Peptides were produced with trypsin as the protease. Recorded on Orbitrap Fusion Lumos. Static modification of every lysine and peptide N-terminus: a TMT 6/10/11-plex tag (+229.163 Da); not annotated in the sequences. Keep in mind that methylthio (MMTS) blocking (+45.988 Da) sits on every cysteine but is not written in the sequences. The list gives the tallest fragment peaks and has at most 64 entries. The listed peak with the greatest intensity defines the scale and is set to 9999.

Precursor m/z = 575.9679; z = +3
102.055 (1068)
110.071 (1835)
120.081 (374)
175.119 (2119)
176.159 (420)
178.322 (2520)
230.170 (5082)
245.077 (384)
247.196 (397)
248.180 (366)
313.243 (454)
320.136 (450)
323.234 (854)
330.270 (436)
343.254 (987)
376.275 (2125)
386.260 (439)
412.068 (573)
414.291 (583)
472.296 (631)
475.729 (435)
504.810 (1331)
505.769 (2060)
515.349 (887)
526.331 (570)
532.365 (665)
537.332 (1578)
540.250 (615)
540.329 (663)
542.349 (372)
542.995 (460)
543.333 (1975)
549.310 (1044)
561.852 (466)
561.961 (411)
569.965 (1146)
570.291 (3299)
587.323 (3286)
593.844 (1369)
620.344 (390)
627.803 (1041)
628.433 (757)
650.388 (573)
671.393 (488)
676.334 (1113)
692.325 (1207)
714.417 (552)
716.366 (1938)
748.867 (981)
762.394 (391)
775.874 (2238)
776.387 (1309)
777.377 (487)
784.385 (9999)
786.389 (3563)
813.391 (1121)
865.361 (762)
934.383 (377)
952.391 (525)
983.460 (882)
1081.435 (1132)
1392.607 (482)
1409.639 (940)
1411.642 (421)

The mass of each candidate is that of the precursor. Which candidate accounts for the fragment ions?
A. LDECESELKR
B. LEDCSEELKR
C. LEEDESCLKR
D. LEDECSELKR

It's D: LEDECSELKR. The b and y ion matches total 10 for A, 11 for B, 10 for C and 14 for D.

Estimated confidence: 0.99
What each peak is: imm E 102.055 | y1+ 175.119 | whole tag 230.170 | y3++ 323.234 | b1+ 343.254 | b2+ 472.296 | y6++ 505.769 | y2-NH3+ 515.349 | p-H2O+++ 569.965 | y7++ 570.291 | b3+ 587.323 | y8++ 627.803 | y3-NH3+ 628.433 | y9++ 692.325 | b4+ 716.366 | b9++ 776.387 | b5+ 865.361 | b6-H2O+ 934.383 | b6+ 952.391 | b7+ 1081.435